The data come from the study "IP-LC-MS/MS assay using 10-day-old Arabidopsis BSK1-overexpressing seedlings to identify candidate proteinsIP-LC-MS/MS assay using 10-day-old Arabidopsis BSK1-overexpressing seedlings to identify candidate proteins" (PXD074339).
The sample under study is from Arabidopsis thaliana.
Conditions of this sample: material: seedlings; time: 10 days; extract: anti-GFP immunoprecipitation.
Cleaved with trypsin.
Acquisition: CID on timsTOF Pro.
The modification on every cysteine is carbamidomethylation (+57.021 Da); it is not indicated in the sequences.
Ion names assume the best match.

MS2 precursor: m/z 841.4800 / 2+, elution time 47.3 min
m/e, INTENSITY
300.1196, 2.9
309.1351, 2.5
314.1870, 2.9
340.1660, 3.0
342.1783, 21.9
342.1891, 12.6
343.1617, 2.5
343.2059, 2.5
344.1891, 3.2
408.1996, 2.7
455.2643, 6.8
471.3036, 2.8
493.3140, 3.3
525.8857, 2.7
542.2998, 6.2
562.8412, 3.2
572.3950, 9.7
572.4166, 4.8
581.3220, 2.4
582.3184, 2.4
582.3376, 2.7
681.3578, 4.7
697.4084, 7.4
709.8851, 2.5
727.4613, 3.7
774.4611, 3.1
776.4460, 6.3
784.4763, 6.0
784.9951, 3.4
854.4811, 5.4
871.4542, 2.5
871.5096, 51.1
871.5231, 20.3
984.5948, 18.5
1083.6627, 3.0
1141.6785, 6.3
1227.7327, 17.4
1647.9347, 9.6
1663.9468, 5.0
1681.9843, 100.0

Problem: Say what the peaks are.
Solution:
m/z 572.3950: y5
m/z 774.4611: y7 +SD
m/z 871.5096: y8 +P
m/z 984.5948: y9 +I
m/z 1083.6627: y10 +V
m/z 1227.7327: y12 +SG
m/z 784.4763: y15²⁺ +NLI
m/z 342.1783: b3 +NNL
m/z 455.2643: b4 +I
m/z 542.2998: b5 +S
m/z 854.4811: y8-NH3
m/z 681.3578: b7-NH3
m/z 314.1870: a3
m/z 1681.9843: prec

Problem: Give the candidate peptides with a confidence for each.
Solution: NNLISGVIPSDVGRLK (confidence 99%)

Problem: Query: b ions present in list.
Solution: b3, b4 and b5.